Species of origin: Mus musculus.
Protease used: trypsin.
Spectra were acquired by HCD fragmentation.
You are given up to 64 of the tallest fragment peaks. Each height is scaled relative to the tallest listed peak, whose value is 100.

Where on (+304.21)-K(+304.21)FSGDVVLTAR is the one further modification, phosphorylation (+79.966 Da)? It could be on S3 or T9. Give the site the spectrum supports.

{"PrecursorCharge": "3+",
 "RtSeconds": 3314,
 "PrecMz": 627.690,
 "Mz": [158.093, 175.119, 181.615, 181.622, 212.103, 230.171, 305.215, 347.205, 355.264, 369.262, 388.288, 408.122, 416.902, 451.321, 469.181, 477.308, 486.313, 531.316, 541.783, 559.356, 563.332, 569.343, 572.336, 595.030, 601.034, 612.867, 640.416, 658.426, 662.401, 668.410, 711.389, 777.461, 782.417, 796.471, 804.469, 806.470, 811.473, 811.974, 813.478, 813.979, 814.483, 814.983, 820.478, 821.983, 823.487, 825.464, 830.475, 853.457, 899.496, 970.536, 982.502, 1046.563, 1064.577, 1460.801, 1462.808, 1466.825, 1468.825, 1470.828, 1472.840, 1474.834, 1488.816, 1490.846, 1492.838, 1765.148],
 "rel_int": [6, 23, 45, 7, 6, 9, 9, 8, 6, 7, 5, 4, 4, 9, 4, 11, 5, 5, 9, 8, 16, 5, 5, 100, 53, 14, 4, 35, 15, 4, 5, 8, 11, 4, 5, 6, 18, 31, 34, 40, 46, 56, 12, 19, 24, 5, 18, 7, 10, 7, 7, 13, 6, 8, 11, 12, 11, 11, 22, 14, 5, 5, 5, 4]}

S3 fits y(5) at 559.356, y(6) at 658.426 and y(8) at 830.475; the alternative, T9, fails to. The modification is assigned to S3: (+304.21)-K(+304.21)FS(+79.97)GDVVLTAR.

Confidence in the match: 99%
What each peak is: y(1) 175.12 | y(3) 347.21 | y(5) 559.36 | y(6) 658.43 | y(8) 830.48 | b(1)²⁺ 369.26 | b(7)²⁺ 711.39 | y(1)-NH3 158.09 | y(6)-H2O 640.42 | y(9)-H3PO4 899.50 | y(10)-H3PO4 1046.56 | b(3)-H3PO4²⁺ 477.31 | b(5)-H3PO4²⁺ 563.33 | b(6)-H3PO4²⁺ 612.87 | b(7)-H3PO4²⁺ 662.40 | p-H3PO4³⁺ 595.03 | intact tag 305.22